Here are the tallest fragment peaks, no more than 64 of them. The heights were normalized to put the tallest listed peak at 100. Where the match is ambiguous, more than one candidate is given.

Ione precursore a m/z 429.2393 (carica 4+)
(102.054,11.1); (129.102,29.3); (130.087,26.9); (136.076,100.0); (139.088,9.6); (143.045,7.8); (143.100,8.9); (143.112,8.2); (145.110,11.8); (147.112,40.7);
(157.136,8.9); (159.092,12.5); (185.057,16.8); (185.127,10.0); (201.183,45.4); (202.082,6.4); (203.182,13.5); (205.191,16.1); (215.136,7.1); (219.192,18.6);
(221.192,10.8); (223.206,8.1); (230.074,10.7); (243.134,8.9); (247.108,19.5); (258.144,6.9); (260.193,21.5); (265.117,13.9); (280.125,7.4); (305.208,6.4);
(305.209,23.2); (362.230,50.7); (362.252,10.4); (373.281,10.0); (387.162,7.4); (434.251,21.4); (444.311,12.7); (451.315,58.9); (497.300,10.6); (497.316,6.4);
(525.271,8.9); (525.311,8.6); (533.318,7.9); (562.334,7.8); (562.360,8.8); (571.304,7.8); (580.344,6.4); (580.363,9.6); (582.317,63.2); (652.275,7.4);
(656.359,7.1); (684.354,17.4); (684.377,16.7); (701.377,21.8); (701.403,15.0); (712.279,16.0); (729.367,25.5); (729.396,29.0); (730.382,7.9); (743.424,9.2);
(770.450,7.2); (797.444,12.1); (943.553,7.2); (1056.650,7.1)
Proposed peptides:
1) [iTRAQ8plex]-GYGFIEYEK[iTRAQ8plex], almost certain
PTMs: an iTRAQ 8-plex tag on the N-terminus and an iTRAQ 8-plex tag on K9; Molecular formula: C67[13C]14H120N16[15N]2O22; Error: +2.7 ppm; Share of listed intensity explained: 35%; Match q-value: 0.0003; Protein match: Poly(U)-binding-splicing factor PUF60 (PUF60, A0ABI7VSR7); Location: 382-390
Fragment ions:
136.076  imm(Y)
582.317  b3
451.315  y1
362.230  b1
729.396  b4
305.209  whole tag
102.054  imm(E)
497.300  a2
580.363  y2
743.424  y3
562.360  y2-18

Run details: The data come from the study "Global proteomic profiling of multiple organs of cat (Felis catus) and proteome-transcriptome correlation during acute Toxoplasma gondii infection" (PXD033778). Source species: Felis catus. The enzyme used for digestion was trypsin. Which instrument? TripleTOF 5600.